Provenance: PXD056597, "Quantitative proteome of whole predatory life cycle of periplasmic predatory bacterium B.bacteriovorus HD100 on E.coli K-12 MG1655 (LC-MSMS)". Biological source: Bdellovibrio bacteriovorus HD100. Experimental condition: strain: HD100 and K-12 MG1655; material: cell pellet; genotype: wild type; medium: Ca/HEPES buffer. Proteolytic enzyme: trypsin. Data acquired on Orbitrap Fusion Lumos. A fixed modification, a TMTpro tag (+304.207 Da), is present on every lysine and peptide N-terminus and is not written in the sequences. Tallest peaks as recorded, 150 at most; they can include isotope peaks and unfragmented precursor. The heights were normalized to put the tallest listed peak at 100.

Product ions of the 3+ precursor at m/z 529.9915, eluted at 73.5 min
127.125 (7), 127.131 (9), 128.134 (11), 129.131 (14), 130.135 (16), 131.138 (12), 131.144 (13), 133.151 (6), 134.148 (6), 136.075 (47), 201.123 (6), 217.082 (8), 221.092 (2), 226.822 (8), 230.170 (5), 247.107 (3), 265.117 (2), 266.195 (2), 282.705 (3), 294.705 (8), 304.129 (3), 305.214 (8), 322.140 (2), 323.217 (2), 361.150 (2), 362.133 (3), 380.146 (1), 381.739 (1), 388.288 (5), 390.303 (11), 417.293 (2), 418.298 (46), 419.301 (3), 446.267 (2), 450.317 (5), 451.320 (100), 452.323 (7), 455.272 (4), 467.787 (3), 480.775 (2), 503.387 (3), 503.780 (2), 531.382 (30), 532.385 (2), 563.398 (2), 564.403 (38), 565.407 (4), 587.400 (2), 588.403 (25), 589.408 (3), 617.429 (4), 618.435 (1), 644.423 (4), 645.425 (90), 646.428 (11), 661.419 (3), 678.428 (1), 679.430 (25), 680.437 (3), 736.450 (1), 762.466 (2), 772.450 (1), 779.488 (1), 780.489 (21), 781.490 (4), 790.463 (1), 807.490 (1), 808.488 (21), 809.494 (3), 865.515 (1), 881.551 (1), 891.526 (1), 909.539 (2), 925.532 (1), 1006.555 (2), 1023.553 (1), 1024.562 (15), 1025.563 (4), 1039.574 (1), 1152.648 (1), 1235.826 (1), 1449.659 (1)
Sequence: LIGGYTDLK
Conf.: 99%
Theoretical neutral mass: 1586.9529 Da
Precursor mass error: -0.1 ppm
Intensity explained: 85%
Protein: Glutaredoxin (grxC, Q6MNE8)
Organism: Bdellovibrio bacteriovorus
Peak assignments: 451.32 (y1), 564.40 (y2), 282.71 (y2²⁺), 679.43 (y3), 418.30 (b1), 588.40 (b3), 645.43 (b4), 808.49 (b5), 909.54 (b6), 1024.56 (b7), 661.42 (y3-H2O), 762.47 (y4-H2O), 381.74 (y4-H2O²⁺), 925.53 (y5-H2O), 1039.57 (y7-H2O), 1152.65 (y8-H2O), 891.53 (b6-H2O), 1006.56 (b7-H2O), 390.30 (a1), 503.39 (a2), 617.43 (a4), 780.49 (a5), 217.08 (int. TD), 221.09 (int. GY), 247.11 (int. YT-H2O), 265.12 (int. YT), 304.13 (int. GYT-H2O), 322.14 (int. GYT), 362.13 (int. YTD-H2O), 380.15 (int. YTD), 136.08 (immonium Y), 305.21 (whole tag), 127.13 (reporter ion), 127.13 (reporter ion), 128.13 (reporter ion), 129.13 (reporter ion), 130.14 (reporter ion), 131.14 (reporter ion), 131.14 (reporter ion), 133.15 (reporter ion), 134.15 (reporter ion), 419.30 (b1 iso1), 452.32 (y1 iso1), 565.41 (y2 iso1), 589.41 (b3 iso1), 618.44 (a4 iso1), 646.43 (b4 iso1), 680.44 (y3 iso1), 781.49 (a5 iso1), 809.49 (b5 iso1), 1025.56 (b7 iso1)